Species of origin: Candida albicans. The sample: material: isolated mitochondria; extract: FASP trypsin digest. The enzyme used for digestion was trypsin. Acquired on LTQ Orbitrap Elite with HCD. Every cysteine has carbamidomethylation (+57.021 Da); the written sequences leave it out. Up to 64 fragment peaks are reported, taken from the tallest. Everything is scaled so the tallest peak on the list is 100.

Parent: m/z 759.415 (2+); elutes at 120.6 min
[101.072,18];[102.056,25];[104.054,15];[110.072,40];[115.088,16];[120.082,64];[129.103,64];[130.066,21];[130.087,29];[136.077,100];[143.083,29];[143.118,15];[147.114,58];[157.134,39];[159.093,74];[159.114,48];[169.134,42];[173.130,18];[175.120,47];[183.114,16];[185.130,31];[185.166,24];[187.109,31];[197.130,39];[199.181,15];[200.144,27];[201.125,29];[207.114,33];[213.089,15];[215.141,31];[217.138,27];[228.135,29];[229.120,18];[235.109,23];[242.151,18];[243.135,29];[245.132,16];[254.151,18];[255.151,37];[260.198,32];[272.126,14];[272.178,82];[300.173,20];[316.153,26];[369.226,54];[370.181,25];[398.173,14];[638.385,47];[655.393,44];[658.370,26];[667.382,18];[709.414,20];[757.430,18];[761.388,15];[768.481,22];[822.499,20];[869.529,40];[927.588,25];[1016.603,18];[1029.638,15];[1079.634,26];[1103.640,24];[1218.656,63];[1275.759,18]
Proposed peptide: WLDSFTLGTKPPR
Certainty: confident
Lower-ranked matches: nothing close
Modified residues: none; Monoisotopic mass: 1516.8038 Da; Intensity explained: 31%; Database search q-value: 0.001; Measured neutral mass: 1516.815 Da; Specificity: one end was not made by the enzyme; Order not shown by the fragments: W1-L2, G8-K10
Interpreted peaks: {"y1+ +R": 175.120, "y3+ +PP": 369.226, "y6+ +GTK": 655.393, "y7+ +L": 768.481, "y8+ +T": 869.529, "y9+ +F": 1016.603, "y10+ +S": 1103.640, "y11+ +D": 1218.656, "b2+ +WL": 300.173, "y2-NH3+": 255.151, "a2+": 272.178, "LDS internal": 316.153, "imm. F": 120.082, "imm. W": 159.093}